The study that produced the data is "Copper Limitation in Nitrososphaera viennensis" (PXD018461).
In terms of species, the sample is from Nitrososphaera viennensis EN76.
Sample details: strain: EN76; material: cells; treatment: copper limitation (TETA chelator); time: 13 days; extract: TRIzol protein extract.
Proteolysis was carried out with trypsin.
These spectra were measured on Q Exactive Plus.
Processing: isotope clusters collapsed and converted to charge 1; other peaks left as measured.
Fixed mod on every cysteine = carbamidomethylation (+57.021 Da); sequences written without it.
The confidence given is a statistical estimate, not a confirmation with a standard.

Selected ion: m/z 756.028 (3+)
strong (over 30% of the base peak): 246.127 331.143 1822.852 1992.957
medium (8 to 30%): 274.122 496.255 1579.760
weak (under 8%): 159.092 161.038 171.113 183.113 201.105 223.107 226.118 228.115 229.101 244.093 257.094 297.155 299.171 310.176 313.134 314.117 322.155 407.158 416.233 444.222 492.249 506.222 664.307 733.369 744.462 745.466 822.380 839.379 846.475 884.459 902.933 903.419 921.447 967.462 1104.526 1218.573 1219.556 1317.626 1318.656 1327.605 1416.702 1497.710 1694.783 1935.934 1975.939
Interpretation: CLGLGADYVVNHREADWYK
Probability: 0.99
Modifications: only the fixed ones
Elemental formula: C101H148N28O30S
Calculated mass: 2265.0637 Da
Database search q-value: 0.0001
Source protein: Putative NAD-dependent alcohol dehydrogenase (adh4, A0A060HUC6)
Order not shown by the fragments: C1-L2, G5-A6, R13-D16, Y18-K19
Annotated peaks: 159.092: immonium W, 171.113: int. LG, 244.093: int. GAD, 246.127: a2, 274.122: b2, 299.171: int. GLGA, 310.176: y2, 313.134: b3-H2O, 331.143: b3, 407.158: int. GADY, 496.255: y3, 664.307: y5-H2O, 839.379: y13-NH3++, 903.419: y15-NH3++, 967.462: y7, 1104.526: y8, 1218.573: y9, 1317.626: y10, 1416.702: y11, 1579.760: y12, 1694.783: y13, 1822.852: y15, 1935.934: y16, 1975.939: y17-NH3, 1992.957: y17